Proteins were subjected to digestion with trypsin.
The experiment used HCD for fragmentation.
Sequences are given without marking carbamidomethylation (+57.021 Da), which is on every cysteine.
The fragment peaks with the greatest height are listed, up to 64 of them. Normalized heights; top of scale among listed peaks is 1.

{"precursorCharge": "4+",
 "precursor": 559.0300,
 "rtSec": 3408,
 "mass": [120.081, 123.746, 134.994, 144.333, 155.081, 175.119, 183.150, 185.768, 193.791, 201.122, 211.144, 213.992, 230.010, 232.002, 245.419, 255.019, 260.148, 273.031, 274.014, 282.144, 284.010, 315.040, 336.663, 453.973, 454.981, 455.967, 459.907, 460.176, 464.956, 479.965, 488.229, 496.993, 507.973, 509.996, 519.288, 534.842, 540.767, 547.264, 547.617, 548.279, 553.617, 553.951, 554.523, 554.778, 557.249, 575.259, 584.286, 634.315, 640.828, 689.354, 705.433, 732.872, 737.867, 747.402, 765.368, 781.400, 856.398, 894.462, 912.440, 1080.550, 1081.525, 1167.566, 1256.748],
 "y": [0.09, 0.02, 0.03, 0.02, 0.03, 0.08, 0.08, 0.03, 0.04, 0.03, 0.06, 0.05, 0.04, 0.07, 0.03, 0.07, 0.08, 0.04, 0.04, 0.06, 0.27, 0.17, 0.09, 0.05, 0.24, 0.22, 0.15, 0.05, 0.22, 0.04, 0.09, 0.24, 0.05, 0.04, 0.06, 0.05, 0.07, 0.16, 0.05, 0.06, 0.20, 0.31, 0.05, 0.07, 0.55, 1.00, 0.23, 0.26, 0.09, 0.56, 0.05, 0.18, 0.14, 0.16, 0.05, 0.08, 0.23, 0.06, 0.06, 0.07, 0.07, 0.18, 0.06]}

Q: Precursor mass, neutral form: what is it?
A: That works out to 2232.091 Da: (m/z − 1.00728) × 4.

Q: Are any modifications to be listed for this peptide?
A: No, nothing to report.

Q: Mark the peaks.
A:
- y1 +R, 175.119
- y4 +TKD, 519.288
- y4²⁺, 260.148
- y5 +D, 634.315
- y6 +L, 747.402
- y7 +F, 894.462
- y9²⁺ +GE, 540.767
- y10 +S, 1167.566
- y10²⁺, 584.286
- y11²⁺ +L, 640.828
- y12²⁺ +P, 689.354
- y12³⁺, 459.907
- y13²⁺ +S, 732.872
- y14²⁺ +P, 781.400
- y15³⁺ +P, 553.617
- y17⁴⁺ +AS, 454.981
- b4, 488.229
- b5 +S, 575.259
- b6²⁺ +P, 336.663
- b8 +PS, 856.398
- b5-H2O, 557.249
- a5, 547.264
- parent-H2O⁴⁺, 554.523
- parent-NH3⁴⁺, 554.778
- PL-CO internal, 183.150
- LS internal, 201.122
- PL internal, 211.144
- SPP internal, 282.144
- imm(F), 120.081
- y15³⁺ 13C, 553.951

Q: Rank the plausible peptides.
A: {"REMASPPSPLSGEFLDTKDR": "very strong"}